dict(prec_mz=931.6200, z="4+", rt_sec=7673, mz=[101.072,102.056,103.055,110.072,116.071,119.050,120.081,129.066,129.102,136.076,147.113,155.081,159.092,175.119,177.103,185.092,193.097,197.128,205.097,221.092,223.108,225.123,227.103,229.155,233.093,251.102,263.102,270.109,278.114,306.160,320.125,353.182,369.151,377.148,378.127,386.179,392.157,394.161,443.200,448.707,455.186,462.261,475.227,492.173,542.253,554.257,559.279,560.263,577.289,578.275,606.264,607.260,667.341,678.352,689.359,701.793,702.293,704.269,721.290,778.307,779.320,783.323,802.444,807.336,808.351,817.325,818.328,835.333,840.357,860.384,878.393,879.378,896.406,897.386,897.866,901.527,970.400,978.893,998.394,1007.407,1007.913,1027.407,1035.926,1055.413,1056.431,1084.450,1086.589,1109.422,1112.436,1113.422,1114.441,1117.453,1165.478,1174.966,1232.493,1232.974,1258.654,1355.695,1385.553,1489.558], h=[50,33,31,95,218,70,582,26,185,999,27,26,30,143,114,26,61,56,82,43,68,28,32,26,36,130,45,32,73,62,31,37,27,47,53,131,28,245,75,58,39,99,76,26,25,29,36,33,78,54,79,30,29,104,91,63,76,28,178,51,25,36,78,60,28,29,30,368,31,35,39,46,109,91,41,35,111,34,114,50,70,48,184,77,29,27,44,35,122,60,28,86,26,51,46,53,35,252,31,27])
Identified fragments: y1 +R (175.119); y2 +M (306.160); y3 +R (462.261); y4 +D (577.289); y7 +GFD (896.406); y7++ (448.707); y12++ (701.793); y13++ +Y (783.323); y14++ +N (840.357); y16++ +YN (978.893); y17++ +G (1007.407); y18++ +G (1035.926); y19++ +Y (1117.453); y20++ +D (1174.966); y21++ +D (1232.493); b4 (386.179); b5 +G (443.200); b6 +Y (606.264); b7 +D (721.290); b8 +G (778.307); b9 +G (835.333); b10 +Y (998.394); b11 +G (1055.413); b12 +G (1112.436); b15 +FDD (1489.558); y4-H2O (559.279); y4-NH3 (560.263); y7-H2O (878.393); y7-NH3 (879.378); y10-NH3 (1165.478); y12-NH3 (1385.553); y18-NH3++ (1027.407); b4-NH3 (369.151); b7-NH3 (704.269); b9-H2O (817.325); a9 (807.336); a10 (970.400); a12 (1084.450); internal-GF-CO (177.103); internal-GY-CO (193.097); internal-GF (205.097); internal-GY (221.092); internal-FD (263.102); internal-YN (278.114); internal-GFD (320.125); internal-GGFD (377.148); internal-FDD (378.127); internal-YNN (392.157); imm. F (120.081); imm. Y (136.076); y12++ isotope (702.293); b9-H2O isotope (818.328); y17++ isotope (1007.913)
Sequence: RGGDGYDGGYGGFDDYGGYNNYGYGNDGFDDRMR via the M+1 peak
Match confidence: 0.90
Formula: C159H208N46O58S; Monoisotopic mass: 3721.4461 Da; Protein match: Heterogeneous nuclear ribonucleoprotein H3 (HNRNPH3, P31942); Protein's organism: Homo sapiens; Residues the ladder does not order: R1-D4, Y19-N20, G23-D27, G28-D30

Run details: The sample material stems from Homo sapiens. Protein digestion was performed with trypsin. Precursor fragmentation: HCD.